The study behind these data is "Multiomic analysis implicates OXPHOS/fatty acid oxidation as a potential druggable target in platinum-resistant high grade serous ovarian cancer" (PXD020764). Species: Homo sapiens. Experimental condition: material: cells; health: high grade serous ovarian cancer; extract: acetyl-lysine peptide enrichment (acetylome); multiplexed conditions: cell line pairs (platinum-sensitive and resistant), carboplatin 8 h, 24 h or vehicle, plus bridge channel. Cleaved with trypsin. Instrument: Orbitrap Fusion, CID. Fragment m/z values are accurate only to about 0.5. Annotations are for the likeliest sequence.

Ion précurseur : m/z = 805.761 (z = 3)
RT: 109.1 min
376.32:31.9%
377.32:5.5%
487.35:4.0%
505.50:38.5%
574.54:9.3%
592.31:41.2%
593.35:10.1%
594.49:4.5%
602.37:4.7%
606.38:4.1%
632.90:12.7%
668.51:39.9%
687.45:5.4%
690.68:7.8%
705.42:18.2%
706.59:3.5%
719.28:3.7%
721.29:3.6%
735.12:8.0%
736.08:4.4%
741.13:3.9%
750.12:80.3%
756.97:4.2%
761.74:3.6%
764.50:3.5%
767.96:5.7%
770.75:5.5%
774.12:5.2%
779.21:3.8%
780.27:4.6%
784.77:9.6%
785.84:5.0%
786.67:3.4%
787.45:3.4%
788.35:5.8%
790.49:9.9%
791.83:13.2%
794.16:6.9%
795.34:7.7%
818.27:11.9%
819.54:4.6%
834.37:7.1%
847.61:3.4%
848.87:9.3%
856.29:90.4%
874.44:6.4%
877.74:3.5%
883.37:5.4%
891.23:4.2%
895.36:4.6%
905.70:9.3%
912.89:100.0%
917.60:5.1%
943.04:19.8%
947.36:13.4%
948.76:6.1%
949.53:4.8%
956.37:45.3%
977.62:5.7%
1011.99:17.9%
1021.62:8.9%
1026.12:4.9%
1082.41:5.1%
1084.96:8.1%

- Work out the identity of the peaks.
  y1 +K[TMT6plex] = 376.32, y2 +E = 505.50, y3 +S = 592.31, y4 +L = 705.42, y6 +VL = 917.60, b5 = 874.44, b6 +F = 1021.62, b8^2+ +QD = 632.90, b9^2+ +A = 668.51, b10^2+ +Y = 750.12, b12^2+ +VL = 856.29, b13^2+ +L = 912.89, b14^2+ +S = 956.37, y2-H2O = 487.35, y4-H2O = 687.45, b11-H2O^2+ = 790.49, b14-H2O^2+ or b14-NH3^2+ = 947.36, b15-NH3^2+ or b15-H2O^2+ = 1011.99, y1 13C = 377.32, y3 13C = 593.35, y4 13C = 706.59

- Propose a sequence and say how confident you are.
  [TMT6plex]-GQK[Acetyl]C[Carbamidomethyl]EFQDAYVLLSEK[TMT6plex]
Estimated probability: 99%
Other contenders: none found

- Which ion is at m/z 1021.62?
  At m/z 1021.62: b6, corresponding to the first 6 residues (GQKCEF), charge 1+.

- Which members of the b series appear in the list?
  b5, b6, b8, b9, b10, b12, b13 and b14.